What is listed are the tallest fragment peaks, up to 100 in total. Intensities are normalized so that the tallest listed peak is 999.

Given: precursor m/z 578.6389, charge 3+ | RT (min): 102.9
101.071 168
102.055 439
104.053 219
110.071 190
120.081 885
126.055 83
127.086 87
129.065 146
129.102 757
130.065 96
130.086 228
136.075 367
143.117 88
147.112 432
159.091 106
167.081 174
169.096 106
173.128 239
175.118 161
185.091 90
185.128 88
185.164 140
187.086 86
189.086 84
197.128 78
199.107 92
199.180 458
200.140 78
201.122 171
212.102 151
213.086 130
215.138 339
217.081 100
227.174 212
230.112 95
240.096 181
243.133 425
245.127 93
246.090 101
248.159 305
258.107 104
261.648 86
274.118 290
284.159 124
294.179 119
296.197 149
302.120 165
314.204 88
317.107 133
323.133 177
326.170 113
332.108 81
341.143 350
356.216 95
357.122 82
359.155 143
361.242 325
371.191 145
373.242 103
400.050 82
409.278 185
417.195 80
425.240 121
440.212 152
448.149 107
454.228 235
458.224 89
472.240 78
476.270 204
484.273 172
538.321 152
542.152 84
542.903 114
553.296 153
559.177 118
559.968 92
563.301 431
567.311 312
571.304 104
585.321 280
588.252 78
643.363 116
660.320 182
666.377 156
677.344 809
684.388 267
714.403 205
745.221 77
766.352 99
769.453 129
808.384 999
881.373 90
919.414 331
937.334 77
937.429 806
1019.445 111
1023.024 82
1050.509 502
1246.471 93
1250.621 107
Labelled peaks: 147.112 [y1 +K], 248.159 [y2 +T], 361.242 [y3 +L], 476.270 [y4 +D], 563.301 [y5 +S], 677.344 [y6 +N], 808.384 [y7 +M], 937.429 [y8 +E], 1050.509 [y9 +I], 1250.621 [y11 +TV], 227.174 [b2 +IL], 356.216 [b3 +E], 484.273 [b4 +Q], 585.321 [b5 +T], 684.388 [b6 +V], 129.102 [y1-H2O], 130.086 [y1-NH3], 660.320 [y6-NH3], 919.414 [y8-H2O], 567.311 [b5-H2O], 666.377 [b6-H2O], 199.180 [a2], 296.197 [int(TVI-H2O)], 314.204 [int(TVI)], 317.107 [int(NSD)], 341.143 [int(EQT-H2O)], 359.155 [int(EQT)], 371.191 [int(LEQ)], 417.195 [int(SDLT)], 448.149 [int(MNSD)], 458.224 [int(EQTV)], 472.240 [int(LEQT)], 101.071 [imm. Q], 102.055 [imm. E], 104.053 [imm. M]
Sequence: ILEQTVIEMNSDLTK
Estimated confidence: 99%
Modified residues: none
Chemical formula: C74H128N18O27S
Monoisotopic mass: 1732.8917 Da
Mass error: +1.8 ppm
Cleavages seen: 13 of 14
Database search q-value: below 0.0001
Measured neutral mass: 1732.895 Da
Residues the ladder does not order: none

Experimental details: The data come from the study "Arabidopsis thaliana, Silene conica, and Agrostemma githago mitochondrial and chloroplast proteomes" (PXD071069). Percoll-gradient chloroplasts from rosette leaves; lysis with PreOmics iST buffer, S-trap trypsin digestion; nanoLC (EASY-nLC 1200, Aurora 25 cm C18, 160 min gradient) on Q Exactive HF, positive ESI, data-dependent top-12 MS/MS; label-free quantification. Experimental condition: organism: Arabidopsis thaliana; strain: Col-0; material: purified chloroplasts from rosette leaves; time: about 9 weeks after sowing; medium: potting mix, short day (10 h light); extract: PreOmics iST lysis, S-trap tryptic digest. Cleaved with trypsin. Peptides were fragmented with HCD and the spectra were recorded on Q Exactive HF.